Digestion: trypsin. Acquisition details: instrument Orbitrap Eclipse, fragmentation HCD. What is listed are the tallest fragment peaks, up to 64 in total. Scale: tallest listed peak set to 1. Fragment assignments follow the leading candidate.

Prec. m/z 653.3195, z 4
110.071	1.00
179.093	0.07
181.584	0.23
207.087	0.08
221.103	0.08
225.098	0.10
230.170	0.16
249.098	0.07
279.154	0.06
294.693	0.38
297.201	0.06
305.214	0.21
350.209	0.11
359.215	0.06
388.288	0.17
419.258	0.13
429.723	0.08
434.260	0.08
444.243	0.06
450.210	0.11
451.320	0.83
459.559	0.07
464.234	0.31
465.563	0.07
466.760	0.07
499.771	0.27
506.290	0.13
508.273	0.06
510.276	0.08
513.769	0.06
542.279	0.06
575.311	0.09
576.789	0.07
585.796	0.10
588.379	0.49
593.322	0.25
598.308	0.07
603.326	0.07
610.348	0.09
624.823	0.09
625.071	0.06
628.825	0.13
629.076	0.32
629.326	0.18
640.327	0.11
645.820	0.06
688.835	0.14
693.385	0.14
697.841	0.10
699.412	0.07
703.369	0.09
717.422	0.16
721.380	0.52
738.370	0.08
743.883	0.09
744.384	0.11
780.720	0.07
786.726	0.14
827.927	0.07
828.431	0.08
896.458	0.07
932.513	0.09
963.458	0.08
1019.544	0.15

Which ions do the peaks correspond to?
451.32 → y1
588.38 → y2
294.69 → y2²⁺
717.42 → y3
359.22 → y3²⁺
932.51 → y5
466.76 → y5²⁺
1019.54 → y6
510.28 → y6²⁺
603.33 → y8²⁺
743.88 → y11²⁺
419.26 → b1
506.29 → b2
593.32 → b3
721.38 → b4
429.72 → b5²⁺
699.41 → y3-H2O
350.21 → y3-H2O²⁺
827.93 → y13-H3PO4²⁺
896.46 → y14-H3PO4²⁺
575.31 → b3-H2O
703.37 → b4-H2O
464.23 → b6-H3PO4²⁺
513.77 → b7-H3PO4²⁺
542.28 → b8-H3PO4²⁺
585.80 → b9-H3PO4²⁺
697.84 → b11-H3PO4²⁺
693.39 → a4
628.83 → prec-H3PO4⁴⁺
207.09 → internal SH-H2O
225.10 → internal SH
110.07 → H immonium
305.21 → tag ion
629.08 → prec-H3PO4⁴⁺ isotope
629.33 → prec-H3PO4⁴⁺ 2nd isotope
744.38 → y11²⁺ isotope
828.43 → y13-H3PO4²⁺ isotope

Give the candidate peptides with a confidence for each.
* [TMTpro]-NSSQHS[Phospho]VGSHSVSSQEHK[TMTpro] [99%]

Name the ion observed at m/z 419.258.
You are looking at b1 at m/z 419.258, which corresponds to the first residue (N), charge 1+.

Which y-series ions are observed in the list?
y1, y2, y3, y5, y6, y8 and y11.

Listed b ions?
b1, b2, b3, b4 and b5.

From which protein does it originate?
Uncharacterized protein (PF3D7_0702500, Q8IC42), residues 159 to 176.